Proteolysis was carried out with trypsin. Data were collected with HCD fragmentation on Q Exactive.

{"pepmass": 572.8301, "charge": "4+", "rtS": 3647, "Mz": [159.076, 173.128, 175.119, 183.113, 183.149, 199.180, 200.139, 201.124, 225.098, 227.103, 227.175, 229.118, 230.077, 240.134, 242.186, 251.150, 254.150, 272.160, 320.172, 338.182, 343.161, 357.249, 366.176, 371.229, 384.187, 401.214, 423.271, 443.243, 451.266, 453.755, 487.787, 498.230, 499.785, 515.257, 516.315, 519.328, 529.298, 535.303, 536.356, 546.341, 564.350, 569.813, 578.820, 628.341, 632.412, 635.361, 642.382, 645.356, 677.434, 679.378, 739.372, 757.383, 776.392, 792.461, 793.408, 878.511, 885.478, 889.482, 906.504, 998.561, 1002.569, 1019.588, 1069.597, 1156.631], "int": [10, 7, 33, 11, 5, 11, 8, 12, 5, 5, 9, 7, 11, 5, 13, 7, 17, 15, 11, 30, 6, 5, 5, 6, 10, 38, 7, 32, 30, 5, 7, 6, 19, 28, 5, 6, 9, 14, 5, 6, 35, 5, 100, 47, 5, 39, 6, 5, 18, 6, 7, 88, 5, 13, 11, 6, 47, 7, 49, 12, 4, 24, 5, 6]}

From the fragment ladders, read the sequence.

For precursor m/z 572.8301 and charge 4+: neutral mass 2287.291 Da.

Beginning at water plus a proton (19.018), read the y ions from the C-terminus:
y1 175.119: +156.101 = R
y3 401.214: +226.095 = a gap that fits E + P (order open)
y4 515.257: +114.043 = N
y5 628.341: +113.084 = L/I
y6 757.383: +129.042 = E
y7 885.478: +128.095 = K
y8 998.561: +113.083 = L/I
y9 1069.597: +71.036 = A
y10 1156.631: +87.034 = S
From: last y ion; to: whole peptide (MH+); difference: 1131.67 = residues left unassigned

b series, reading in from the N-terminus, initial value a proton (1.007):
b2 201.124: +200.117 = a gap that fits L/I + S, or T + V (order open)
b3 338.182: +137.058 = H
b4 451.266: +113.084 = L/I
b5 564.350: +113.084 = L/I
b6 677.434: +113.084 = L/I
b7 792.461: +115.027 = D
b8 906.504: +114.043 = N
b9 1019.588: +113.084 = L/I

From b 1019.588, y 1156.631 and the neutral mass: 113.09 = L/I

Together the steps give <gap 200.117>HLLLDNLLSALKELN<gap 226.095>R, with each open stretch written as its mass. I and L are not distinguished.

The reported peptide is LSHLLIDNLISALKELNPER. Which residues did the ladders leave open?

200.117 = LS (calculated 200.116)
226.095 = PE (calculated 226.095)
Calculated mass 2287.290 Da; observed 2287.291 Da.

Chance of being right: 0.99
Interpreted peaks: 175.12: y1; 401.21: y3; 515.26: y4; 628.34: y5; 757.38: y6; 885.48: y7; 443.24: y7++; 998.56: y8; 499.79: y8++; 1069.60: y9; 535.30: y9++; 1156.63: y10; 578.82: y10++; 635.36: y11++; 201.12: b2; 338.18: b3; 451.27: b4; 564.35: b5; 677.43: b6; 792.46: b7; 906.50: b8; 453.76: b8++; 1019.59: b9; 384.19: y3-NH3; 498.23: y4-NH3; 739.37: y6-H2O; 569.81: y10-H2O++; 183.11: b2-H2O; 320.17: b3-H2O; 546.34: b5-H2O; 889.48: b8-NH3; 1002.57: b9-NH3; 173.13: a2; 423.27: a4; 536.36: a5; 878.51: a8; 159.08: internal-SA; 199.18: internal-LL-CO; 225.10: internal-SH; 227.10: internal-PE; 227.18: internal-LL; 229.12: internal-ID; 230.08: internal-DN; 242.19: internal-LK; 251.15: internal-HL; 254.15: internal-ISA-H2O; 272.16: internal-ISA; 343.16: internal-IDN; 371.23: internal-LKE